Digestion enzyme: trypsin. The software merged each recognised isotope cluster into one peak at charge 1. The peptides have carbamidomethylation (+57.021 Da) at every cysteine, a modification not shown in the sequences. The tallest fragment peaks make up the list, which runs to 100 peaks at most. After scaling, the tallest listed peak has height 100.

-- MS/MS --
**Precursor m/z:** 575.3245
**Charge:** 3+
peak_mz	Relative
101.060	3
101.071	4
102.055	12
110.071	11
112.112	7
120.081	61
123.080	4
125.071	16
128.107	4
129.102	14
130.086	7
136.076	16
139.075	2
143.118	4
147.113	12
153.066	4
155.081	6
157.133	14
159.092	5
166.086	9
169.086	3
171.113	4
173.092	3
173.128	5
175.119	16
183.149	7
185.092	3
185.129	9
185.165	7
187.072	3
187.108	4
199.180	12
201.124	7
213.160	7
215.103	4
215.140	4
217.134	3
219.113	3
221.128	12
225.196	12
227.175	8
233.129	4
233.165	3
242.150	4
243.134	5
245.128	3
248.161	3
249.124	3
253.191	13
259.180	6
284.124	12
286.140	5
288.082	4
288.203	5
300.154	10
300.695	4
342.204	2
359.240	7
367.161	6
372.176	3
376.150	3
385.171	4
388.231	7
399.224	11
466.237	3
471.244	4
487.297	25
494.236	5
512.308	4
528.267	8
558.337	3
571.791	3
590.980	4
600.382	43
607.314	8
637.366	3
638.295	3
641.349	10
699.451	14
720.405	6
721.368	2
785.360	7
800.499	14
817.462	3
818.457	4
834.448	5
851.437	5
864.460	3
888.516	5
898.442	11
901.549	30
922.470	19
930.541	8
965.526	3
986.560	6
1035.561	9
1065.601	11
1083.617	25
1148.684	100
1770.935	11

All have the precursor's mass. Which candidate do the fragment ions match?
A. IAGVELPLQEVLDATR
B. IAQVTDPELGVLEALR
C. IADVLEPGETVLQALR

IADVLEPGETVLQALR, labeled C. Matched fragment ions of the b and y series: 4 for A, 4 for B and 15 for C.

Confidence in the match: 0.99
Peaks accounted for:
| m/z | ion |
|---|---|
| 101.07 | imm. Q |
| 102.06 | imm. E |
| 157.13 | a2 |
| 175.12 | y1 |
| 185.13 | b2 |
| 284.12 | int(EPG) |
| 286.14 | int(ADV) |
| 288.20 | y2 |
| 300.15 | b3 |
| 300.70 | y5 2+ |
| 342.20 | int(VLE) |
| 359.24 | y3 |
| 385.17 | int(PGET) |
| 399.22 | b4 |
| 487.30 | y4 |
| 512.31 | b5 |
| 600.38 | y5 |
| 641.35 | b6 |
| 699.45 | y6 |
| 800.50 | y7 |
| 986.56 | y9 |
| 1065.60 | y10-H2O |
| 1083.62 | y10 |